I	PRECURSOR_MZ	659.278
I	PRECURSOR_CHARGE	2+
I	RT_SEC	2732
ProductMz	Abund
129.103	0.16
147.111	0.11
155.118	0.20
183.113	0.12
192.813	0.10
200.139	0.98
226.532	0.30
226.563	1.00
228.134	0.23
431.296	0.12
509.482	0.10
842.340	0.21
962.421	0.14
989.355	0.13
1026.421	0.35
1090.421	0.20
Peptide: NITM(+15.99)TNM(+15.99)DMSK 0.50; else NITM(+15.99)TNMDM(+15.99)SK 0.40
Precursor neutral mass: 1316.541 Da
Annotation, taking the likeliest candidate: 147.11 -> y1; 842.34 -> y7; 1090.42 -> y9; 228.13 -> b2; 129.10 -> y1-H2O; 1026.42 -> y9-CH4SO; 200.14 -> a2

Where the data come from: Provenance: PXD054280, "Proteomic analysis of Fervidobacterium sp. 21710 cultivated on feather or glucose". The sample: organism: Fervidobacterium sp; strain: DSM 21710; genome: CP126500. Cleavage enzyme: trypsin. Mass spectrometer used: Orbitrap Exploris 480.